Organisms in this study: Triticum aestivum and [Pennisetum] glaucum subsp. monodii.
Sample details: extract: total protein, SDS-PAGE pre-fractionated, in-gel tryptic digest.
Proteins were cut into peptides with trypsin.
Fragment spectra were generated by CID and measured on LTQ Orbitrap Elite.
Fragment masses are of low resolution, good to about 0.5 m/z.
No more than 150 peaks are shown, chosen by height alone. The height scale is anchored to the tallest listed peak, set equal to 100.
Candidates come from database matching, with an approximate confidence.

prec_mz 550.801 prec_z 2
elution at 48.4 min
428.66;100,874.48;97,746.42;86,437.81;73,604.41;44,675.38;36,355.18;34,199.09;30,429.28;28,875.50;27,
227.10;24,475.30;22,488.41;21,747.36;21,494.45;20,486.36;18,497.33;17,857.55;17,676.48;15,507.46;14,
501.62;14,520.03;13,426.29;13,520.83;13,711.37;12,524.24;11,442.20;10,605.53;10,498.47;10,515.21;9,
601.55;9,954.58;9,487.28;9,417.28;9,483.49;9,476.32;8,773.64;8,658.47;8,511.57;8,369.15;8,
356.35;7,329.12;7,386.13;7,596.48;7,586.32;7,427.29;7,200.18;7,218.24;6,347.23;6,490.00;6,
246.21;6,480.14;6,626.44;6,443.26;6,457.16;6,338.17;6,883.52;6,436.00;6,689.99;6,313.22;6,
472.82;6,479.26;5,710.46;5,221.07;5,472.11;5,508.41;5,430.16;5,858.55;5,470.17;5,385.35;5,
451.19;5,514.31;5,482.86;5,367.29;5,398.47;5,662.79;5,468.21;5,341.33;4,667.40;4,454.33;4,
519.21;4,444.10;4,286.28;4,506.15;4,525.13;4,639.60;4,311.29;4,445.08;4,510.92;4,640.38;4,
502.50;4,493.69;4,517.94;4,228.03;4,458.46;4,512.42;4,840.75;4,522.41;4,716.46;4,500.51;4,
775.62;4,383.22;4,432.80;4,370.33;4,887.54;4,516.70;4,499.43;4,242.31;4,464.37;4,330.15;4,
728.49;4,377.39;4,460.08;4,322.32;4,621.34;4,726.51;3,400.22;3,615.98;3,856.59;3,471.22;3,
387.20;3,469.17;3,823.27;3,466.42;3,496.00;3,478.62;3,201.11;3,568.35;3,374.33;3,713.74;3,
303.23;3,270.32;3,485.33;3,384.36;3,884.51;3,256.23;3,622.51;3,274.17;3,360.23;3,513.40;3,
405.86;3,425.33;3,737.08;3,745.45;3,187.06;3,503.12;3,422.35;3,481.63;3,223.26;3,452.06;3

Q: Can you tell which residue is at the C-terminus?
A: Lysine, written K.

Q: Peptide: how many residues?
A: Length: 10 residues.

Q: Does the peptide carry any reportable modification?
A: Modifications to report: none.

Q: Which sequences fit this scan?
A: IIQAAEQEAK - 0.99

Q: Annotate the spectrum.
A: 874.48 (y8), 746.42 (y7), 437.81 (y8++), 604.41 (y5), 675.38 (y6), 355.18 (b3), 875.50 (y8 iso1), 227.10 (b2), 475.30 (y4), 747.36 (y7 iso1), 494.45 (y9++), 497.33 (b5), 676.48 (y6 iso1), 426.29 (b4), 605.53 (y5 iso1), 954.58 (b9), 476.32 (y4 iso1), 356.35 (b3 iso1), 586.32 (y5-H2O), 218.24 (y2), 347.23 (y3), 626.44 (b6), 883.52 (b8), 884.51 (b8 iso1)